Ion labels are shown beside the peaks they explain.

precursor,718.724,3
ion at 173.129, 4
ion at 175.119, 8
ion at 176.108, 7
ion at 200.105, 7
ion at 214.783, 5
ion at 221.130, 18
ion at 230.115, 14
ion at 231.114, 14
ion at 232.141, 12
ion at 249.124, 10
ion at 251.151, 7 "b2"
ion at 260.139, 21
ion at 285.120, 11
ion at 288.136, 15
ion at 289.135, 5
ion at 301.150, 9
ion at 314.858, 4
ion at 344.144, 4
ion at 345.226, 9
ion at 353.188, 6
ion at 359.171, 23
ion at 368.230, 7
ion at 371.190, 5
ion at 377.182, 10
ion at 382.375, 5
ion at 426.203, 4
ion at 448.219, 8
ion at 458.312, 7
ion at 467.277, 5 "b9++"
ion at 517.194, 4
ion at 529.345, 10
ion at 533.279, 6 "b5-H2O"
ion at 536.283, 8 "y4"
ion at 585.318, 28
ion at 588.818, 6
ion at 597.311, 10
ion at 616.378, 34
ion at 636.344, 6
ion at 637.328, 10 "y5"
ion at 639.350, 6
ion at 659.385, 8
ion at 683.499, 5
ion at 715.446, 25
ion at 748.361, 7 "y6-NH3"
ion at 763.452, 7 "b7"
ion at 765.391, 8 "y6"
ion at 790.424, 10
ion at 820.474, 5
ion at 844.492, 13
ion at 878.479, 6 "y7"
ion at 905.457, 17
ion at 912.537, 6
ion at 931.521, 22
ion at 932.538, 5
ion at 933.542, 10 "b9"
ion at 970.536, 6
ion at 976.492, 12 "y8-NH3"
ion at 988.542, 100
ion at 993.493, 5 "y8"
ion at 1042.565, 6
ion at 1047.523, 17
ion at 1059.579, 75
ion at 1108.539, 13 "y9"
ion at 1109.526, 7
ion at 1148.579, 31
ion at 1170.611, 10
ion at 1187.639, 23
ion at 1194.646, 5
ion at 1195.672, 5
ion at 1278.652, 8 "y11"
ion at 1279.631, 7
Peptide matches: {"LHDKGVLLGIDDLQTNQFK": "fairly confident, 90%"}
Formula: C96H156N26O30; Backbone bonds with an ion: 10 of 18; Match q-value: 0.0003; From protein: Ras GTPase-activating-like protein IQGAP2 (Iqgap2, Q3UQ44)
Apparently also in the isolation window: TWTAADMAAQITR, charge 2, m/z 718.35; its peaks: y1 175.119, b2 288.136, y6 659.385, y7 790.424, y8 905.457, y10 1047.523, y11 1148.579

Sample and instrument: Sample organism: Mus musculus. Proteins were cut into peptides with trypsin. Run on Orbitrap Exploris 480, fragmented with HCD.